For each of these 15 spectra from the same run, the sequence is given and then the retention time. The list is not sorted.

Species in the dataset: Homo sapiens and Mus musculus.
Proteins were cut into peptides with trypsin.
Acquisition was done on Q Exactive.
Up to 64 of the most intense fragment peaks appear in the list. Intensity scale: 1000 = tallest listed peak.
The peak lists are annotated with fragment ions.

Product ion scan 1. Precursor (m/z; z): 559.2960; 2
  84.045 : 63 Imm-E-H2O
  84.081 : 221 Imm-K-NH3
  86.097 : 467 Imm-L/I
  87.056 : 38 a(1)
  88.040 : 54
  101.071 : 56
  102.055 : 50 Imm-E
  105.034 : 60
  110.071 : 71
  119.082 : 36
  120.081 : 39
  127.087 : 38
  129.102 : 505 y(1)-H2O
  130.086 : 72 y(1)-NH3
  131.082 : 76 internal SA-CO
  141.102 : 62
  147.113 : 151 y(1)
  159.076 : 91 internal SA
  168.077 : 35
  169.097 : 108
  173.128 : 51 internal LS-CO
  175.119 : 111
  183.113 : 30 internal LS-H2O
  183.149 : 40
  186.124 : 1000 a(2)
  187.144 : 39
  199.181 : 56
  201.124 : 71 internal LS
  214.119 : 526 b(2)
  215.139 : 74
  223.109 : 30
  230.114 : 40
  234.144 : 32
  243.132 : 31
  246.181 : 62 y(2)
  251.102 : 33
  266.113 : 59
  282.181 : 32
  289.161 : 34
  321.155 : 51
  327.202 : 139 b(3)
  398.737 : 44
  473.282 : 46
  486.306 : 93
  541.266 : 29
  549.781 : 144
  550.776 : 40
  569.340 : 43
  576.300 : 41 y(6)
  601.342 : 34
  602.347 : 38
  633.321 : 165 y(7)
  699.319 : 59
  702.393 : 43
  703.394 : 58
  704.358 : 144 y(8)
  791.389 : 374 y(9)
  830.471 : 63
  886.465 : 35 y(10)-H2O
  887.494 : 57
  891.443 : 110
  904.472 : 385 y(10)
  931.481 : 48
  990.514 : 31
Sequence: NVLSAGGSGEVK - 99%
tR = 47.6 min

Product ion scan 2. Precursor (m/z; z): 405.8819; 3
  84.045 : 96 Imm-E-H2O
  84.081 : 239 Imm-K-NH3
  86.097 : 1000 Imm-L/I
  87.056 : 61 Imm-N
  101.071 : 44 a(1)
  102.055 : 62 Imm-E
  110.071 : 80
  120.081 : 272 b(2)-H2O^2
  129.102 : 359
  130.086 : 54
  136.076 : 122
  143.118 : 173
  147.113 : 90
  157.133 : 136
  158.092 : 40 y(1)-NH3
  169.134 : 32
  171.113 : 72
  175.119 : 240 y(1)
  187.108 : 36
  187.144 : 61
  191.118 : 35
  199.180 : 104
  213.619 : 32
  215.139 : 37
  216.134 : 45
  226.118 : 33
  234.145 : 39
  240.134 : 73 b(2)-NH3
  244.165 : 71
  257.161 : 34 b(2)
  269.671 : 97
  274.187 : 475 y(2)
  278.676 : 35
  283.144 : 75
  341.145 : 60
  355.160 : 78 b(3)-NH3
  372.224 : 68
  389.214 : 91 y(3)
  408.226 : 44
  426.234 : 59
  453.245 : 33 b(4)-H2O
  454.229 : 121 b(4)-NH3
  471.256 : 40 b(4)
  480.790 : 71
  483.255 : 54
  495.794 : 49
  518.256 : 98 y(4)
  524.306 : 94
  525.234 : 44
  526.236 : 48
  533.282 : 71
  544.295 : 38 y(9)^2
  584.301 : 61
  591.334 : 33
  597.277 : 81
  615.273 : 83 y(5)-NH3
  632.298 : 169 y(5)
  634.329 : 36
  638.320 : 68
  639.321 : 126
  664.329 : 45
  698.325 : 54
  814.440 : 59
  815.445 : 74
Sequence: QKDVLNEDVR - 99%
tR = 41.5 min

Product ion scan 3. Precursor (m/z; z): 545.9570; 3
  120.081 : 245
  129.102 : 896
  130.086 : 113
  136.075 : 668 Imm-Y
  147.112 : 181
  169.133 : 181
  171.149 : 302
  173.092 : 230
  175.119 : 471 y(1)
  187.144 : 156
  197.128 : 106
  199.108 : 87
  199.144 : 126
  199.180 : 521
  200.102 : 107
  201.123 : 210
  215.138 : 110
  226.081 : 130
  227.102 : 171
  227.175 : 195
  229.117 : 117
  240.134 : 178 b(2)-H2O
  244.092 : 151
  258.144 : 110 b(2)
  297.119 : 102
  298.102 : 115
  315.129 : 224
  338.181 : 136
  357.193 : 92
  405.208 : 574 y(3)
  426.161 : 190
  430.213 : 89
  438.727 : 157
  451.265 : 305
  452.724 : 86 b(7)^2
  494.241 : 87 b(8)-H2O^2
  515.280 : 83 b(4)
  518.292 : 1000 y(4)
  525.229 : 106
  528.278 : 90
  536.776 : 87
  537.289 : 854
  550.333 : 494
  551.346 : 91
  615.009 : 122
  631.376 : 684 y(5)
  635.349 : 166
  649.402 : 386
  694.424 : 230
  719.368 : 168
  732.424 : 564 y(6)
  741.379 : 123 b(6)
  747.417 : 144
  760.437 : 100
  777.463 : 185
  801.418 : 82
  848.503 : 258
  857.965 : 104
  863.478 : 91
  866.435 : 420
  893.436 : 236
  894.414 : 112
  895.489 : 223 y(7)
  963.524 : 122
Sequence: KEKEPEYTLLTER - 99%
tR = 66.2 min

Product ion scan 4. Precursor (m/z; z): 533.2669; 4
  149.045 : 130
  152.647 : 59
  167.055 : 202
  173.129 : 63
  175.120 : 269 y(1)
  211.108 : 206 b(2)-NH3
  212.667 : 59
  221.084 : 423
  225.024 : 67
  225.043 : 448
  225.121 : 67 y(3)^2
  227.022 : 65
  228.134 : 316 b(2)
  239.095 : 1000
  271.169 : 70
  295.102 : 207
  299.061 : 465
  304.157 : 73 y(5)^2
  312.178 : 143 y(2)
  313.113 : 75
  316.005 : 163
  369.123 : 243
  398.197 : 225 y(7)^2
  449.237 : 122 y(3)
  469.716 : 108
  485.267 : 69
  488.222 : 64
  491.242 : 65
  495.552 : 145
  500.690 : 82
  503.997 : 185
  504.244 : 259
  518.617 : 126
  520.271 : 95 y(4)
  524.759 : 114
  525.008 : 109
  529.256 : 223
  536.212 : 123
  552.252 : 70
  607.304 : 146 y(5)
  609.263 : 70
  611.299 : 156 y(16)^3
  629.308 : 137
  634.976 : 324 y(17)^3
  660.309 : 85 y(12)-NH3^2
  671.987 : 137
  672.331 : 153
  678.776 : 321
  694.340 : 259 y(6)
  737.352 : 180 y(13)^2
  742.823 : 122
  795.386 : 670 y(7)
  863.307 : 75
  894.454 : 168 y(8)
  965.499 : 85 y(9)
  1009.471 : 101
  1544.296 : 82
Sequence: VQATEKHQDQAVTSSAHHR - 99%
tR = 23.6 min

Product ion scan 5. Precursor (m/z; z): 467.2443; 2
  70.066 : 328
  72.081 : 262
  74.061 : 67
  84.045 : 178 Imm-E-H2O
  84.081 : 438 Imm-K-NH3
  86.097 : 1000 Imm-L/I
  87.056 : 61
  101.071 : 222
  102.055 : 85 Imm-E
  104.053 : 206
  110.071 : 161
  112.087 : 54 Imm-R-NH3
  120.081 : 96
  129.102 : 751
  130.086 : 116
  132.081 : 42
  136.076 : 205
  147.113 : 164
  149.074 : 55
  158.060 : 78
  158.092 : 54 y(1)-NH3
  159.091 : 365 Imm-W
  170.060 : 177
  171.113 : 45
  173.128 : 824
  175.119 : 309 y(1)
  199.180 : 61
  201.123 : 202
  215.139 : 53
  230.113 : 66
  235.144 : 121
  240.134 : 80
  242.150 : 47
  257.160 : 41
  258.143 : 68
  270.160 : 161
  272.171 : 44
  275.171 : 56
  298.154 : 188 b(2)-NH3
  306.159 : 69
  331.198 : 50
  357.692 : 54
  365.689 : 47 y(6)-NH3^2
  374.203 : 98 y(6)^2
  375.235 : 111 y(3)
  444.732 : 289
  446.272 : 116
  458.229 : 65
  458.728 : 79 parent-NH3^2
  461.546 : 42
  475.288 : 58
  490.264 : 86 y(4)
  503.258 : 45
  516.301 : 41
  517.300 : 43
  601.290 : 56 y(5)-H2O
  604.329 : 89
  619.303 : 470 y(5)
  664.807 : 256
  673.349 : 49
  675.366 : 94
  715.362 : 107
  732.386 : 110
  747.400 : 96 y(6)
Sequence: WKEDLSR - 99%
tR = 42.8 min

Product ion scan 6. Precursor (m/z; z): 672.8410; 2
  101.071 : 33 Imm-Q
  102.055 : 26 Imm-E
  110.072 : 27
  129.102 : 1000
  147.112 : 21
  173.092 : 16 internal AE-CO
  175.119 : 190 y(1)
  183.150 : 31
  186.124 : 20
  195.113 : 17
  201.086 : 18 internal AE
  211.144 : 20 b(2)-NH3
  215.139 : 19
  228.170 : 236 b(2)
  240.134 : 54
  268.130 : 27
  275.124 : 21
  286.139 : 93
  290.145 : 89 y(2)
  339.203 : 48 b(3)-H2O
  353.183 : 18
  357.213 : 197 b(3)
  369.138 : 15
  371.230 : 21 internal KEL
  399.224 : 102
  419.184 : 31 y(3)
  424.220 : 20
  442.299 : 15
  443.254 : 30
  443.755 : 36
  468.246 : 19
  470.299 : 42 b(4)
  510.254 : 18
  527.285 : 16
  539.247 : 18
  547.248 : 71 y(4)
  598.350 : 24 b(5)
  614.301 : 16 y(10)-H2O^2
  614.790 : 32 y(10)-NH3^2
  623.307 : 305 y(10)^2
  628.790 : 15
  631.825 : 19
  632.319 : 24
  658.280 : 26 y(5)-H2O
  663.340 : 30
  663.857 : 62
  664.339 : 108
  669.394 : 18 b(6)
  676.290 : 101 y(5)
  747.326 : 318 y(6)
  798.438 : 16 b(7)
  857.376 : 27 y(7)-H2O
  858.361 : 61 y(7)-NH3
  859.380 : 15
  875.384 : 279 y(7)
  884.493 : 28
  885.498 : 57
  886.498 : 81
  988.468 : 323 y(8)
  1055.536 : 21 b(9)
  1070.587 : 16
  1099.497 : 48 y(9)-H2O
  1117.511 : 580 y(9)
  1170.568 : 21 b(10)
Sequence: VKELQAEQEDR - 99%
tR = 32.0 min

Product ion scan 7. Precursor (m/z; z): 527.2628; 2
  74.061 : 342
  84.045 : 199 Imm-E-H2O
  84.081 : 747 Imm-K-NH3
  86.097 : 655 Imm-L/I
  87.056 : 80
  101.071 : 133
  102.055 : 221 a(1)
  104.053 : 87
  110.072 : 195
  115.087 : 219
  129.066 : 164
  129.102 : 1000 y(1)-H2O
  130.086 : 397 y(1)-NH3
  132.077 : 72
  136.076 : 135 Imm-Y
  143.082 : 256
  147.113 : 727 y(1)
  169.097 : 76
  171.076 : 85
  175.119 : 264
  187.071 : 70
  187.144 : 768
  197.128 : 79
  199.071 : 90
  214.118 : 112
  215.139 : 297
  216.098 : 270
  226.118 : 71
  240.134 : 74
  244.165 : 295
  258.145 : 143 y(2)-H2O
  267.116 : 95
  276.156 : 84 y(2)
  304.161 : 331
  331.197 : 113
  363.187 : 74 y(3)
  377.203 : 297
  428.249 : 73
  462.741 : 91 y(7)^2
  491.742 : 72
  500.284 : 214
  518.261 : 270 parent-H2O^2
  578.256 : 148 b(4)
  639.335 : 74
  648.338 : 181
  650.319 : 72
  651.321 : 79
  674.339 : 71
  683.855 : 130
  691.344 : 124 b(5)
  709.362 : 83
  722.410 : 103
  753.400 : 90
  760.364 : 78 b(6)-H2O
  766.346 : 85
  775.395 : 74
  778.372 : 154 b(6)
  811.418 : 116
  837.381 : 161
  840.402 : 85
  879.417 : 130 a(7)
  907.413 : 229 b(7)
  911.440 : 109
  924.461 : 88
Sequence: ERYELSEK - 99%
tR = 34.5 min

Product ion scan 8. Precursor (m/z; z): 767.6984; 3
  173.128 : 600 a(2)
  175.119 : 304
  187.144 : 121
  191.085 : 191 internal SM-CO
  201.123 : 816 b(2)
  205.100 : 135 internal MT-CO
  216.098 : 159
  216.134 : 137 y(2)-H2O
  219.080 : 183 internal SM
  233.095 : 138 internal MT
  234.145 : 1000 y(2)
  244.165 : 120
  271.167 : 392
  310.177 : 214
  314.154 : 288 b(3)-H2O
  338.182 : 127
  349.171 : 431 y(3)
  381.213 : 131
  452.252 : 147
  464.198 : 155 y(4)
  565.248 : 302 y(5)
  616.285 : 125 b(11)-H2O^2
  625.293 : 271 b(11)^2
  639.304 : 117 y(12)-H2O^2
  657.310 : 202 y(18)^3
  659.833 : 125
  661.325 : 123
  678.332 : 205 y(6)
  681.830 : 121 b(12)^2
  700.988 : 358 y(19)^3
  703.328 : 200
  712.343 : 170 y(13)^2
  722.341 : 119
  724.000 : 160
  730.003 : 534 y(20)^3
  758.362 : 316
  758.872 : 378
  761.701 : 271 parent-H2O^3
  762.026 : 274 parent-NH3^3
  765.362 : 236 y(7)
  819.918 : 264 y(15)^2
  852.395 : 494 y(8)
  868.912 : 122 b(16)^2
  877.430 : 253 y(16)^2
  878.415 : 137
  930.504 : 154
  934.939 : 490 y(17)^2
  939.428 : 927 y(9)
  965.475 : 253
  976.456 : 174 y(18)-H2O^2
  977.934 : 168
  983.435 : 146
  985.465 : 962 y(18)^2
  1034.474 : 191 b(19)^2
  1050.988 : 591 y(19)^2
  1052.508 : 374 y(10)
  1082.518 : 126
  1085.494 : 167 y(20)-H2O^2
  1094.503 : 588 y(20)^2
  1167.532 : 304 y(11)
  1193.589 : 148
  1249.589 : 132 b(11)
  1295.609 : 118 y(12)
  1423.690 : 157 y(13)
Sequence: LSMTDDSKKQDLSSSLTDDSK - 99%
tR = 68.5 min

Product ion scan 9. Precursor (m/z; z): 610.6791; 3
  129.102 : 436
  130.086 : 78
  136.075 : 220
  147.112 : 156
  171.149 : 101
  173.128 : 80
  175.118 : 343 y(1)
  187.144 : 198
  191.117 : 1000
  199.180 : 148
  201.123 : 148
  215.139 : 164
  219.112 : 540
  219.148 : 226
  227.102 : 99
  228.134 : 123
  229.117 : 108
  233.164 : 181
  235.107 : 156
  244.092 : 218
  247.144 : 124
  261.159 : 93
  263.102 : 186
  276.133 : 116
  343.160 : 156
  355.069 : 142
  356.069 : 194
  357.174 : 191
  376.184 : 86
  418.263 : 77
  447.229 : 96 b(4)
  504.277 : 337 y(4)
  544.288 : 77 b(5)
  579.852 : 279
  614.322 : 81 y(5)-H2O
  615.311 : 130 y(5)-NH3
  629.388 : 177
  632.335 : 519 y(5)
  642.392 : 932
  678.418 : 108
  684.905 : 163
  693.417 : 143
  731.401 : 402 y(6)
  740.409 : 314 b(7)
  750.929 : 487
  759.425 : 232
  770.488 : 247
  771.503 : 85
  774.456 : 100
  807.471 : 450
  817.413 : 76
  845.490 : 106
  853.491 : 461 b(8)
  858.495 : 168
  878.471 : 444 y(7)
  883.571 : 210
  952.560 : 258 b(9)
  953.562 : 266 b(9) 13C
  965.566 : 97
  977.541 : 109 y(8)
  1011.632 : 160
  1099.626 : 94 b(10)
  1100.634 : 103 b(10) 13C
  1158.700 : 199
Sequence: KGFNPPVLVFVQSIER - 99%
tR = 133.6 min

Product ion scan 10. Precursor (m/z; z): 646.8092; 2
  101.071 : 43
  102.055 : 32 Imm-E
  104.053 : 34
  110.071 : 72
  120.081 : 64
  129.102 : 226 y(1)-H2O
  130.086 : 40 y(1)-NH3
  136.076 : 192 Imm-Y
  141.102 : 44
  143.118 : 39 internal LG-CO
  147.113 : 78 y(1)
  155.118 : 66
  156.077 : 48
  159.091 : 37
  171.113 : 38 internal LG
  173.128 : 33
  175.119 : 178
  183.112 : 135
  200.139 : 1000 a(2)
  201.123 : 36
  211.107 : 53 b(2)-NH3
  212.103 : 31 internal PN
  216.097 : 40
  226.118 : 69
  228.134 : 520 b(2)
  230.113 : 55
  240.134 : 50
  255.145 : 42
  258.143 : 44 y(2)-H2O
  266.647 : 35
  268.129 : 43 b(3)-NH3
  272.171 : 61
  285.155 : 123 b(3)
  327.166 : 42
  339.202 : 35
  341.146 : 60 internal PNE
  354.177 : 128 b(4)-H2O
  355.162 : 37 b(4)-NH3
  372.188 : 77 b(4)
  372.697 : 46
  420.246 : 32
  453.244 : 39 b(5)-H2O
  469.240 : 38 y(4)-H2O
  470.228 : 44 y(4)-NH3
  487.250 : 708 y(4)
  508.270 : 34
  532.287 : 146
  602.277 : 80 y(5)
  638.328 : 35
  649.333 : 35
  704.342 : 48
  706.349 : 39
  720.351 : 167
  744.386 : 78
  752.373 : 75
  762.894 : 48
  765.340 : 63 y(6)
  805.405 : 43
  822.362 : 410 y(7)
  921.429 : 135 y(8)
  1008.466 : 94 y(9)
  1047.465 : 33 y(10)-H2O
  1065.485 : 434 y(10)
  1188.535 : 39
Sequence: NLGSVGYDPNEK - 99%
tR = 62.4 min

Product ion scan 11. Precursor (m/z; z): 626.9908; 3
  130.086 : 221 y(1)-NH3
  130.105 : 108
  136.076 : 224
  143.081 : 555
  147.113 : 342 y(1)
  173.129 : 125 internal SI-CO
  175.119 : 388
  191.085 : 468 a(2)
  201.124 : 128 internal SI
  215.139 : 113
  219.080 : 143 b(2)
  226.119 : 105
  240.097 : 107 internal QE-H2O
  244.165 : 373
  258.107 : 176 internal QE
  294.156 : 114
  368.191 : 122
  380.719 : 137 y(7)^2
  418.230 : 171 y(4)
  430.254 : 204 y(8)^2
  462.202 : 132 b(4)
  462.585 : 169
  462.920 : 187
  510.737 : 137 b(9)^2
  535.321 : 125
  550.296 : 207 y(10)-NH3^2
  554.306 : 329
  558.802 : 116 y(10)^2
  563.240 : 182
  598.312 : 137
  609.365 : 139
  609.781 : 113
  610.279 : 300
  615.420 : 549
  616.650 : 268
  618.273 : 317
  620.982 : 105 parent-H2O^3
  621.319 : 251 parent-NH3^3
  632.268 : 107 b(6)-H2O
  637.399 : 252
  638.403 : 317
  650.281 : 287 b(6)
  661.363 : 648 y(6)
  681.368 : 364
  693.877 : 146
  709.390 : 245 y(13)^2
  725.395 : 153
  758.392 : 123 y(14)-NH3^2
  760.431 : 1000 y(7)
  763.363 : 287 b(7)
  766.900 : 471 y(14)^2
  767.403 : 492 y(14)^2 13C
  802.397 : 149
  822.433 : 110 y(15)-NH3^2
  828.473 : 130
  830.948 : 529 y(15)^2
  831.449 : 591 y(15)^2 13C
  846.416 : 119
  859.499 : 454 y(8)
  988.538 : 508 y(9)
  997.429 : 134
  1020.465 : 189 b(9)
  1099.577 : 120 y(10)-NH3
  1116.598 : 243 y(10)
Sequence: SMKDTSIQEVVSRPSSK - 99%
tR = 58.5 min

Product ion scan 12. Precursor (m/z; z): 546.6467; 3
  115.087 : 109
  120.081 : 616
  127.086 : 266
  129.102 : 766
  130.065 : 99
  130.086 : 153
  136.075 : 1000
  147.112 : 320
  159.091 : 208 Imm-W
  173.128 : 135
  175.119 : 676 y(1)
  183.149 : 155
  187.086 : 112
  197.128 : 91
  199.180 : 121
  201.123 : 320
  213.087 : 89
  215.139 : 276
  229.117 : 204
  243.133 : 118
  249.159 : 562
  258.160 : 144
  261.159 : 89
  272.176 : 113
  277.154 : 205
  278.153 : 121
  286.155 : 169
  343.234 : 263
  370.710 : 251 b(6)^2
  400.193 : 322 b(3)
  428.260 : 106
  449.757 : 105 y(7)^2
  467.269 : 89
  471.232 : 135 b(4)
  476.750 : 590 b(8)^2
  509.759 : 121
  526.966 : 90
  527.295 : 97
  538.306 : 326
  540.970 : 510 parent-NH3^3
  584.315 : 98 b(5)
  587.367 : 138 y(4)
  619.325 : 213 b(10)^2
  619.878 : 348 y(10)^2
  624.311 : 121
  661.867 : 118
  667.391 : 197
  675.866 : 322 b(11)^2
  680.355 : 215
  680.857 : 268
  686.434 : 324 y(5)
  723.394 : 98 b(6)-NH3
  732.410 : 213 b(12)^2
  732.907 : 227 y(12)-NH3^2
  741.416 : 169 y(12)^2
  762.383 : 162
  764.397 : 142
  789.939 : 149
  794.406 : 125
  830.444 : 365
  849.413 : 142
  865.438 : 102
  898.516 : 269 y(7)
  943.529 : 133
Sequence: RQDALRPDVWLLR - 99%
tR = 104.0 min

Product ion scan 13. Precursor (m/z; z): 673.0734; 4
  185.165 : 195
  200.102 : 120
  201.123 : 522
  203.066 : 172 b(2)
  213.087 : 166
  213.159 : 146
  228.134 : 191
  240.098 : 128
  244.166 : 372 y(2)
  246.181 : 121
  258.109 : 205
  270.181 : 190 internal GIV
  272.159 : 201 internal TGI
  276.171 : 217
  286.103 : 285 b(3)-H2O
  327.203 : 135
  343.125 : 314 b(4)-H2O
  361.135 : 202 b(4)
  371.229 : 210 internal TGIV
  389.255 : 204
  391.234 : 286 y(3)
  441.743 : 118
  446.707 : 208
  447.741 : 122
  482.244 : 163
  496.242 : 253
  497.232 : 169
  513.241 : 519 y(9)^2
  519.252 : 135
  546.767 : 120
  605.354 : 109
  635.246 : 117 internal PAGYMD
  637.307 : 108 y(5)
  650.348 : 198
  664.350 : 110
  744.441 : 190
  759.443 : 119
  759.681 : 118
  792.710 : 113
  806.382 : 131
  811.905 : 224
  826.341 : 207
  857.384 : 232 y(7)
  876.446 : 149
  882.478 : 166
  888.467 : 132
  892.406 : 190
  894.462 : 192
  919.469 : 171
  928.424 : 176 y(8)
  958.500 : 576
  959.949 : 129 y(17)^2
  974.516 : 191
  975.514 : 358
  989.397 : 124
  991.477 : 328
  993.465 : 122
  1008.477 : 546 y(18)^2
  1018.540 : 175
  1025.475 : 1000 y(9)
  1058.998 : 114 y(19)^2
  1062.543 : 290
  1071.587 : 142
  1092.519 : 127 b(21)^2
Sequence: DSTGIVTPSGTFHQHVPAGYMDFPK - 99%
tR = 109.5 min

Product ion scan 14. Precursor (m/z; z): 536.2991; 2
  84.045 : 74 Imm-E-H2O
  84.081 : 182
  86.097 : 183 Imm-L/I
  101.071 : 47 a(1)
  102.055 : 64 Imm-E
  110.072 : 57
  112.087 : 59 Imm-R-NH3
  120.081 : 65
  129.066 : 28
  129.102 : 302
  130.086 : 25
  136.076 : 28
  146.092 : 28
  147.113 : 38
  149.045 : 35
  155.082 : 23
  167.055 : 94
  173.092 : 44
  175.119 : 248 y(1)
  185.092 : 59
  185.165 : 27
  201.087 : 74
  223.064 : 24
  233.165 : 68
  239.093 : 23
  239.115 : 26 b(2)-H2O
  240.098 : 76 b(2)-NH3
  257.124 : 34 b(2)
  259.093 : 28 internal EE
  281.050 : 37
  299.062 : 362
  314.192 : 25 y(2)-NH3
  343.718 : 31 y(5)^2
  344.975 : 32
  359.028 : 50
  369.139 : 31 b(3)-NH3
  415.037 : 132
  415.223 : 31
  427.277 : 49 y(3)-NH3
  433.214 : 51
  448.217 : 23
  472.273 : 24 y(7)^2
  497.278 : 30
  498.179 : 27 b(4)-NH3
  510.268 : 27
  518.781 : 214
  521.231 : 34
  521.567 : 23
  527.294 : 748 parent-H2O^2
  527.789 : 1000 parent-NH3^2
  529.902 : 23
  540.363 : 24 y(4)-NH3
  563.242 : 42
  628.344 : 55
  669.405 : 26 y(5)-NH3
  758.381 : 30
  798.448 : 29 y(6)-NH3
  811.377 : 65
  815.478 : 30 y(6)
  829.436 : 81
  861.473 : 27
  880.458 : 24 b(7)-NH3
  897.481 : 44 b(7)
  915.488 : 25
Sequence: QQEEILRR - 99%
tR = 34.2 min

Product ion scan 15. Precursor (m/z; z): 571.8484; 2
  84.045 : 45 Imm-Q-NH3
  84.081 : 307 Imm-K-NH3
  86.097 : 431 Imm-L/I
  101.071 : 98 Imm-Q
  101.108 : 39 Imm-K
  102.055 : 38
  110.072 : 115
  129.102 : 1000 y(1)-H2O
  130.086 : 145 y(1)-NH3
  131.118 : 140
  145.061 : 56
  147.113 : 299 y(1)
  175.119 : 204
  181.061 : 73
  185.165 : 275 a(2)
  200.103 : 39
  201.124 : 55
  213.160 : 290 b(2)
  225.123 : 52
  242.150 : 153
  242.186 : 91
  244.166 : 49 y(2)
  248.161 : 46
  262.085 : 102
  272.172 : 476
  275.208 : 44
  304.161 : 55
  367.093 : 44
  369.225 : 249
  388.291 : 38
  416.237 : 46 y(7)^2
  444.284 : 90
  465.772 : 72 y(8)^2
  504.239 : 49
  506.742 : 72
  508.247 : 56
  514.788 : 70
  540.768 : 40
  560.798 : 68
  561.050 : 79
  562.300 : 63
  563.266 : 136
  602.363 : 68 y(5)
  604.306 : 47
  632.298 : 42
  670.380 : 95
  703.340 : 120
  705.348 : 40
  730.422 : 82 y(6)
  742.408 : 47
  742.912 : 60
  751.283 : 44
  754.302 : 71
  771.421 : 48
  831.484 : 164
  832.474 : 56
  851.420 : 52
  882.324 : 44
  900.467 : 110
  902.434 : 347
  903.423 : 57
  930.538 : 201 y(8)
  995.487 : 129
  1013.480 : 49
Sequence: VIVTQTTRPK - 99%
tR = 31.0 min